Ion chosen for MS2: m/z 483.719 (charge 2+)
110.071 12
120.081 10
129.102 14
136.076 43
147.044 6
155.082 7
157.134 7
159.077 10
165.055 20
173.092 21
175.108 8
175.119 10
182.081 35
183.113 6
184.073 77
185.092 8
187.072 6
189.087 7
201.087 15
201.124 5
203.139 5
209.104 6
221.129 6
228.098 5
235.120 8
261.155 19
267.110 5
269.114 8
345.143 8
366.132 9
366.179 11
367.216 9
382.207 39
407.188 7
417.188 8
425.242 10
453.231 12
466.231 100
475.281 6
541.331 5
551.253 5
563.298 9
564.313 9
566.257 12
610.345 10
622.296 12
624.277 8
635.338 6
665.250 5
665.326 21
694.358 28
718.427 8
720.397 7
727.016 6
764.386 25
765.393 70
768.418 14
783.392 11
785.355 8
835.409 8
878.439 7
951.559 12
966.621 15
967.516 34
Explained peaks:
immonium Y 136.076
y_1 182.081
immonium H 110.071
b_7 622.296
b_2 159.077
y_5 624.277
b_8 785.355
y_2 345.143
b_3-H2O 228.098
b_6 551.253
Candidate sequences:
1) SASPHAAYY - very high
Chemical formula: C44H59N11O14; Calculated mass: 965.4243 Da; Matched intensity: 15%; Cleavages seen: 5 of 8; Protein match: Malignant fibrous histiocytoma-amplified sequence 1 (MFHAS1, Q9Y4C4); Measured neutral mass: 965.423 Da

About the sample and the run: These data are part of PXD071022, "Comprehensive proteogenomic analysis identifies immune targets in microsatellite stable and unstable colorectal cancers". Biological source: Homo sapiens. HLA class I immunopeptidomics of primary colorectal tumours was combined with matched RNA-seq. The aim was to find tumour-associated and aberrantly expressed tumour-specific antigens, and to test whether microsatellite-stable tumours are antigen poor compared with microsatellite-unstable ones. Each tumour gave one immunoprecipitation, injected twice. Experimental condition: material: primary tumor tissue (colon); clinical group: colorectal adenocarcinoma; extract: HLA class I peptides (W6/32 immunoprecipitation). Keep in mind that nobody digested this sample with a protease before measuring it. Instrument: Orbitrap Ascend.